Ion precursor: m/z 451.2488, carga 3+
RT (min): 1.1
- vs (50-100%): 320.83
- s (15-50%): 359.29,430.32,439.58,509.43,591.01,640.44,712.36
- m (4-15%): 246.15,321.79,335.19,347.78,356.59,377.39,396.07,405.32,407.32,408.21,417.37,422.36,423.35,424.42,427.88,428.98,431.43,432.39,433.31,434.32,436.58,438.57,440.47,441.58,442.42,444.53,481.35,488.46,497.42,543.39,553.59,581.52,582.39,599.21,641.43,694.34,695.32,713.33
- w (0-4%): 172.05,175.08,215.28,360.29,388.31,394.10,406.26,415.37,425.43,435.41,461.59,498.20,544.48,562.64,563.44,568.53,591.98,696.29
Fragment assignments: {"y1 +R": 175.08, "y2 +A": 246.15, "y3 +I": 359.29, "y4 +A": 430.32, "y5 +L": 543.39, "y6 +P": 640.44, "y6²⁺": 320.83, "y7²⁺ +L": 377.39, "y8²⁺ +T": 427.88, "y9²⁺ +Y": 509.43, "y10²⁺ +Y": 591.01, "b2 +GN": 172.05, "b3 +Y": 335.19, "b5 +YT": 599.21, "b6 +L": 712.36, "b7²⁺ +P": 405.32, "b9²⁺ +LA": 497.42, "b6-H2O": 694.34, "b6-H2O²⁺": 347.78, "b9-H2O²⁺": 488.46, "y3 13C": 360.29, "y4 13C": 431.43, "y6 13C": 641.43, "b6 13C": 713.33}
Hits:
- GNYYTLPLAIAR - 99%
PTMs: none
Formula: C63H98N16O17
Precursor mass error: -3.7 ppm
Intensity explained: 62%
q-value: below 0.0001
Observed mass: 1350.725 Da
Order not shown by the fragments: G1-N2

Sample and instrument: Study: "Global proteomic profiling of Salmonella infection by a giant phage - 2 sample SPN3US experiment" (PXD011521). The study profiles the proteome of Salmonella enterica serovar Typhimurium cells infected with the giant phage SPN3US. It compares them with an uninfected culture at 20 minutes post infection. Each sample's gel lane was cut into six slices that were analysed separately. Protein cleavage by trypsin. Tandem mass spectra were obtained on LTQ Orbitrap Velos. Expect fragment mass errors of up to 0.5 m/z.